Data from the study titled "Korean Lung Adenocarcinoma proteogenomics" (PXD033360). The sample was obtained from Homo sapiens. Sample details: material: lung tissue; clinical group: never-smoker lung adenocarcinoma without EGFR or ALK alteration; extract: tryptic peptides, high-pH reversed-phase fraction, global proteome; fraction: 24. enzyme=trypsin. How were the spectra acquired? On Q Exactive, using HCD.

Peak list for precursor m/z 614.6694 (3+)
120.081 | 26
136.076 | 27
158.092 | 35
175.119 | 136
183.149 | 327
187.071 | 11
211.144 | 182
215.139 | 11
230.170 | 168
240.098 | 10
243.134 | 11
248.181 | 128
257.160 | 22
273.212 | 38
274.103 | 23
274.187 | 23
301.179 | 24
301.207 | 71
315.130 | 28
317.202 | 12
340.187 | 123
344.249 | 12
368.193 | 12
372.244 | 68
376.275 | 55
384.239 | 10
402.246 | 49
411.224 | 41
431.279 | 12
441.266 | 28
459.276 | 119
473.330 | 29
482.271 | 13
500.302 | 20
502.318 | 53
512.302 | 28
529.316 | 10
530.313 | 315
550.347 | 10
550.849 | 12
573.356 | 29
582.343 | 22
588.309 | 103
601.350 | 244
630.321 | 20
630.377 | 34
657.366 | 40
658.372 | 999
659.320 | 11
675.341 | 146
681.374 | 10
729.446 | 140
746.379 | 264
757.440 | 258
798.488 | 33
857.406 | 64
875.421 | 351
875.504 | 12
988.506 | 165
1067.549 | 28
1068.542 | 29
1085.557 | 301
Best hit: [+229.1629]-AASAAGVPLEASGEQVR 0.99
Chemical formula: C75[13C]4H133N22[15N]O27; Precursor error: +1.0 ppm; Share of listed intensity explained: 90%; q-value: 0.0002; From protein: Centrosomal protein of 170 kDa protein B (CEP170B, Q9Y4F5); Neutral mass: 1840.986 Da; Residues whose order the peaks leave open: G13-E14
Peak annotations: b6 658.372, y8 875.421, internal PL-CO 183.149, b4 530.313, y10 1085.557, y7 746.379, b7 757.440, b5 601.350, internal PL 211.144, intact tag 230.170, y9 988.506, y6 675.341, a7 729.446, y1 175.119, internal PLE 340.187, b3 459.276, y5 588.309, b1 301.207, b2 372.244, y8-H2O 857.406, a4 502.318, y3 402.246, internal PLEA 411.224, a1 273.212, y1-NH3 158.092, a6 630.377, a5 573.356, y10-H2O 1067.549, b3-H2O 441.266, b4-H2O 512.302, internal GEQ 315.130, y2 274.187, internal SGE 274.103, y2-NH3 257.160, a2 344.249, a3 431.279, internal LE-CO 215.139, internal LE 243.134, internal GE 187.071